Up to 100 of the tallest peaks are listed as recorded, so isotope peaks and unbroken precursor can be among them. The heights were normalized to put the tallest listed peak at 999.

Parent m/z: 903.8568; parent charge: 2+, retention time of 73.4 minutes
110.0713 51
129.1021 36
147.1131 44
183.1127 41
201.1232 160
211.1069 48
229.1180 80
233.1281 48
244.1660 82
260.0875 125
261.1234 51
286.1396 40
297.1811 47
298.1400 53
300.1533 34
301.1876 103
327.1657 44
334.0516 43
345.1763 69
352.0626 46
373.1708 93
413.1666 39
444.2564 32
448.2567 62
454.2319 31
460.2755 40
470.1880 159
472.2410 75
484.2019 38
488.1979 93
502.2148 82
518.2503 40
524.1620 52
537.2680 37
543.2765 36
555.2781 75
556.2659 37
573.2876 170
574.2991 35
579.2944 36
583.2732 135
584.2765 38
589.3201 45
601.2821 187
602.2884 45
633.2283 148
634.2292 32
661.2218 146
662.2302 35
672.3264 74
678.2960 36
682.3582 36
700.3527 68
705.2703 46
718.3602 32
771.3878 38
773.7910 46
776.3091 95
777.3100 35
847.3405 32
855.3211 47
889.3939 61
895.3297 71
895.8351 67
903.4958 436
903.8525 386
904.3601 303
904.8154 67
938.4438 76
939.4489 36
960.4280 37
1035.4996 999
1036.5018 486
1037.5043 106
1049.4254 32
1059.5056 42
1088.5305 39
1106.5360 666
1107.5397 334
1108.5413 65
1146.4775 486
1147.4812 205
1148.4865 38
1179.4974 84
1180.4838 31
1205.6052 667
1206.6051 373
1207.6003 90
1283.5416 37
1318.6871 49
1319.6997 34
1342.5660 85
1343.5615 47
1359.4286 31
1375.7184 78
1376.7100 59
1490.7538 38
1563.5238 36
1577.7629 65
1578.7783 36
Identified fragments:
mz,ion
147.11,y1
244.17,y2
301.19,y3
448.26,y4
579.29,y5
1049.43,y9
1146.48,y10
1283.54,y11
773.79,y13 2+
855.32,y14 2+
261.12,b2
524.16,b4
661.22,b5
1359.43,b11
1563.52,b13
129.10,y1-H2O
233.13,a2
633.23,a5
895.33,prec-NH3 2+
903.85,prec 2+
110.07,imm(H)
634.23,a5 13C
662.23,b5 13C
895.84,prec-NH3 2+ 13C
904.36,prec 2+ 13C
1147.48,y10 13C
1148.49,y10 13C2
Candidate: PYC[+45.9877]NHPC[+45.9877]YSAMFGPK (90%)
Mods: methylthio (MMTS) blocking on C3 and methylthio (MMTS) blocking on C7; Elemental formula: C79H111N19O20S5; Backbone bonds with an ion: 10 of 14; Neutral mass: 1805.699 Da; Stretches of unproven order: C3-N4, C7-A10
Probably co-isolated: EVSDGIVAPGYEEEALK [z=2] - b2 229.12, y4 460.28, b5 488.20, y5 589.32, b6 601.28, b7 700.35, y6 718.36, b8 771.39, y8 938.44, y9 1035.50, b11 1088.53, y10 1106.54, y11 1205.61, y12 1318.69, y13 1375.72, y15 1577.76

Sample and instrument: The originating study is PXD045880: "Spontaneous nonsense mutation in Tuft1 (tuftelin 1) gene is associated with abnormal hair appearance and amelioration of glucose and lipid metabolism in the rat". The analysed material came from Rattus norvegicus. Sample details: strain: BXH6 recombinant inbred; material: liver; genotype: wild type. Protease: trypsin. The mass spectrometer used was Orbitrap Exploris 480, with HCD as the fragmentation method.